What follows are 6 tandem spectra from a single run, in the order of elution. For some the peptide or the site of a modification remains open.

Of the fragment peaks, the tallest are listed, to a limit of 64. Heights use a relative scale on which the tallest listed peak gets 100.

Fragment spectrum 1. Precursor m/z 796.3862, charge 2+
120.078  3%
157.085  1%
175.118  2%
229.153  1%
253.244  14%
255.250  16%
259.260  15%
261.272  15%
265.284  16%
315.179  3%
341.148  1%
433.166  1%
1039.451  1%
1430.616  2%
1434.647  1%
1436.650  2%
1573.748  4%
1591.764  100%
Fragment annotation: 175.118 (y1), 1039.451 (y9), 1591.764 (prec), 120.078 (imm. F)
Top hit: [TMTpro]-FTC[Carbamidomethyl]SESQVSSR
Confidence: low, 60%
Also possible: other [low, 40%]

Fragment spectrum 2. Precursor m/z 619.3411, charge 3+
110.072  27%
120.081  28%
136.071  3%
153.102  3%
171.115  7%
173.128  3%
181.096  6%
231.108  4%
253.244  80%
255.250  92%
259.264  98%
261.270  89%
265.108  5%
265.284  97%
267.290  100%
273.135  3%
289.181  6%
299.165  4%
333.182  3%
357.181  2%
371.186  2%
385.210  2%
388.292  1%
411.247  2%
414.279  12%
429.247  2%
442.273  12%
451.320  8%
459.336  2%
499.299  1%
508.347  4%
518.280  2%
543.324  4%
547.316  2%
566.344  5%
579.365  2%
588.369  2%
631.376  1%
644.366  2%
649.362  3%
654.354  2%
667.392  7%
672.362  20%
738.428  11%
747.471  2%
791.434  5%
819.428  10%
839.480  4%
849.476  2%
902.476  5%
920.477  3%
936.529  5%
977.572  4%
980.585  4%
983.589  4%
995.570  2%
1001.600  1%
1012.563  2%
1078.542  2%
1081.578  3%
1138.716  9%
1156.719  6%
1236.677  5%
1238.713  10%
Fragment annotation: 451.320 (y1), 566.344 (y2), 667.392 (y3), 738.428 (y4), 839.480 (y5), 936.529 (y6), 442.273 (b1), 543.324 (b2), 672.362 (b3), 819.428 (b4), 920.477 (b5), 654.354 (b3-H2O), 902.476 (b5-H2O), 414.279 (a1), 644.366 (a3), 791.434 (a4), 110.072 (imm. H), 120.081 (imm. F)
Top hit: [TMTpro]-HTEFTPTATDK[TMTpro]
Confidence: very high, 99%
Mods: a TMTpro tag on the N-terminus and a TMTpro tag on K11; Residues whose order the peaks leave open: none

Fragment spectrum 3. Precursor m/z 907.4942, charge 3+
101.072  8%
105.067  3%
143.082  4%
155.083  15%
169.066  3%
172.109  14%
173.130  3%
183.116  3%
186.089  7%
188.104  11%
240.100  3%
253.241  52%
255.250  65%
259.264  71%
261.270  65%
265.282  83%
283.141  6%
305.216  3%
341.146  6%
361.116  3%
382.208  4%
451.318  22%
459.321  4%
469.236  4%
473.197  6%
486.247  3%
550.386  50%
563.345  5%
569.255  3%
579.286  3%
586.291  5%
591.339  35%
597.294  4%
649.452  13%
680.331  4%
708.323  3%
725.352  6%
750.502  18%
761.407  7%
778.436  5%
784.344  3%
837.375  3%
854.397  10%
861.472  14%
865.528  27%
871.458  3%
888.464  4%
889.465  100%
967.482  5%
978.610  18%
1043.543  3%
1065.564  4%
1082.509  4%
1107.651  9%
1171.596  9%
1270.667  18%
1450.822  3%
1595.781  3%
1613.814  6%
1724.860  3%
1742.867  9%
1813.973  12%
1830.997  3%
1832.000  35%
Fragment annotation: 451.318 (y1), 550.386 (y2), 649.452 (y3), 750.502 (y4), 865.528 (y5), 978.610 (y6), 1107.651 (y7), 1832.000 (y14), 1065.564 (y17^2), 591.339 (b4), 761.407 (b6), 889.465 (b7), 1043.543 (b9), 1171.596 (b10), 1270.667 (b11), 1613.814 (b14), 1742.867 (b15), 871.458 (b7-H2O), 563.345 (a4), 861.472 (a7), 283.141 (int(GQP)), 382.208 (int(PGQV)), 469.236 (int(PGQVS)), 473.197 (int(SQQE)), 597.294 (int(PGQVSQ)), 101.072 (imm. Q)
Top hit: [TMTpro]-GAGTP[Oxidation]GQPGQVSQQELDTVVK[TMTpro]
Confidence: moderate, 75%
Also possible: other [very low, 25%]

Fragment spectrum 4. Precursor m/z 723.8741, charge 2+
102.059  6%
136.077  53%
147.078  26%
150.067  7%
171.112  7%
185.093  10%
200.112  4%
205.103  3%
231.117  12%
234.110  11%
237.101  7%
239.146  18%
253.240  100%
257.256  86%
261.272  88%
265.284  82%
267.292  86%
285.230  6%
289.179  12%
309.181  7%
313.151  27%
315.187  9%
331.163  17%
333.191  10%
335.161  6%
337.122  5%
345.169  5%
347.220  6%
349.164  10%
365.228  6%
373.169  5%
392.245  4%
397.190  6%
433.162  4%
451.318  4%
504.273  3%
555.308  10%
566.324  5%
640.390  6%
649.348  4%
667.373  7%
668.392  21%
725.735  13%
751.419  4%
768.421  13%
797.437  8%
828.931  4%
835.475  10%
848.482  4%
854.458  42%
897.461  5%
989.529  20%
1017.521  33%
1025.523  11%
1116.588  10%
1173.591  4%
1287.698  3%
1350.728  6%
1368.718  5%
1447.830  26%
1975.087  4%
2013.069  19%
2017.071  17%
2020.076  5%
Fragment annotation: 147.078 (y1), 234.110 (y2), 331.163 (y3), 392.245 (b1), 555.308 (b2), 668.392 (b3), 797.437 (b4), 854.458 (b5), 1017.521 (b6), 1116.588 (b7), 313.151 (y3-H2O), 640.390 (a3), 989.529 (a6), 136.077 (imm. Y)
Top hit: [TMTpro]-SYIEGYVPSQ
Confidence: very high, 99%
Mods: a TMTpro tag on the N-terminus; Protein's organism: Cricetulus griseus; Residues whose order the peaks leave open: none

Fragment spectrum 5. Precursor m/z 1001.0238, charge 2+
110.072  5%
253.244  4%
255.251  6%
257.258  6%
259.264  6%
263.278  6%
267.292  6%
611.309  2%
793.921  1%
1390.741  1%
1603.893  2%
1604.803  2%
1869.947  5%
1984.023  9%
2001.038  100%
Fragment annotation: 611.309 (y5), 1390.741 (b9), 1869.947 (b13), 2001.038 (prec), 110.072 (imm. H)
Top hit: [TMTpro]-DIQNTQC[Carbamidomethyl]LLNVEHL
Confidence: low, 60%
Also possible: other [low, 40%]

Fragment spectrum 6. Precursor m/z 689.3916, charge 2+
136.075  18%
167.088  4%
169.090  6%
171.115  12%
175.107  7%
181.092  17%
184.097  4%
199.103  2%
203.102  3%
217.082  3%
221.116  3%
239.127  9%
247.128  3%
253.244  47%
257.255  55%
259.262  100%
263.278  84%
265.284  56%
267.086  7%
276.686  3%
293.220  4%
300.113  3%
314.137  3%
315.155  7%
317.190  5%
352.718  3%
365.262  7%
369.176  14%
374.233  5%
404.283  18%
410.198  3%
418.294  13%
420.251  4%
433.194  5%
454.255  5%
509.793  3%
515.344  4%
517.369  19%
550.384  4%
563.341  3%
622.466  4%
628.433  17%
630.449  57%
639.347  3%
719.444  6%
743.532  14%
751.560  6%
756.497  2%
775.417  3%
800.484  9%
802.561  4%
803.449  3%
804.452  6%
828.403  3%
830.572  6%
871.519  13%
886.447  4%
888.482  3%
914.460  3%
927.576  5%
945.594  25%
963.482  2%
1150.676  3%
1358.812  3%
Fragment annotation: 433.194 (y4), 404.283 (b1), 517.369 (b2), 630.449 (b3), 743.532 (b4), 830.572 (b5), 945.594 (b6), 217.082 (y2-H2O), 927.576 (b6-H2O)
Top hit: [TMTpro]-VLLISDPTTD
Confidence: very high, 99%
Mods: a TMTpro tag on the N-terminus; Residues whose order the peaks leave open: P7-D10

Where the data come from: The sample was sourced from Cricetulus griseus. Sample details: run type: fraction series; strain: CHO-K1 GS; material: cells; extract: tryptic peptides, high pH reversed-phase fraction; fraction: fraction 2. Digest: trypsin. The measurements were made on timsTOF Pro.